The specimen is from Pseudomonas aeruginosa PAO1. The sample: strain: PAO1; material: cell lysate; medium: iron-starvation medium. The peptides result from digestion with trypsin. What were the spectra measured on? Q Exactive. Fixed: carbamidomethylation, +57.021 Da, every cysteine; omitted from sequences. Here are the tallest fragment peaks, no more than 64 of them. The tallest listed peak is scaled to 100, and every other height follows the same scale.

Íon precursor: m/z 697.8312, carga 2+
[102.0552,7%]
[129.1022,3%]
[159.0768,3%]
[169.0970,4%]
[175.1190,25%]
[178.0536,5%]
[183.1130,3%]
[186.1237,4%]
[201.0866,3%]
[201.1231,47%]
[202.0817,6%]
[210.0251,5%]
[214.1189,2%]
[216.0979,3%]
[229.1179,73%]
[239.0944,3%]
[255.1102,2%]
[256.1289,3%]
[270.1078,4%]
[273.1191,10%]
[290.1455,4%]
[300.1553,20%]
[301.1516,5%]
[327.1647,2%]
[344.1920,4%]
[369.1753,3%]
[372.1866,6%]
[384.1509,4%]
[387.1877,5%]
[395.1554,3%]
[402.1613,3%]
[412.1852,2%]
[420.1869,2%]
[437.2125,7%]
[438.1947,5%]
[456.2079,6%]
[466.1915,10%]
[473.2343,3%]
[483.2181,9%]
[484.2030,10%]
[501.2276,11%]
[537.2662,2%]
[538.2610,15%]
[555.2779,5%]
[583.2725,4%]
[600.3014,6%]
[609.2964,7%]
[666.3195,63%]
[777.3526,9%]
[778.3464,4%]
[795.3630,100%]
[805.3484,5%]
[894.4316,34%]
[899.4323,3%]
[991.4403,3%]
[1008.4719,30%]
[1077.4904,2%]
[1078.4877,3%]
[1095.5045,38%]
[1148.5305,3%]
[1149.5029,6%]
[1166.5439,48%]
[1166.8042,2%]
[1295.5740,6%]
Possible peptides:
1. VEASNVEGATFDR, very high
PTMs: none
Chemical formula: C58H91N17O23
Precursor mass error: +0.3 ppm
Share of listed intensity explained: 88%
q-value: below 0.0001
Protein's organism: Pseudomonas aeruginosa
Precursor neutral mass: 1393.648 Da
Fragment matches: 795.3630 [y7]; 229.1179 [b2]; 666.3195 [y6]; 1166.5439 [y11]; 201.1231 [a2]; 1095.5045 [y10]; 894.4316 [y8]; 1008.4719 [y9]; 175.1190 [y1]; 300.1553 [b3]; 538.2610 [y4]; 501.2276 [b5]; 484.2030 [b5-NH3]; 273.1191 [y2-NH3]; 777.3526 [y7-H2O]; 483.2181 [b5-H2O]; 609.2964 [y5]; 437.2125 [y3]; 102.0552 [E immonium]; 1295.5740 [y12]; 1149.5029 [y11-NH3]; 202.0817 [int SN]; 600.3014 [b6]; 372.1866 [int ASNV]; 301.1516 [int SNV]; 387.1877 [b4]; 583.2725 [b6-NH3]; 290.1455 [y2]; 186.1237 [int NV-CO]; 402.1613 [int EASN]; 369.1753 [b4-H2O]; 201.0866 [int EA]; 1078.4877 [y10-NH3]; 1148.5305 [y11-H2O]; 991.4403 [y9-NH3]; 159.0768 [int AS]; 473.2343 [a5]; 214.1189 [int NV]; 1077.4904 [y10-H2O]; 420.1869 [y3-NH3]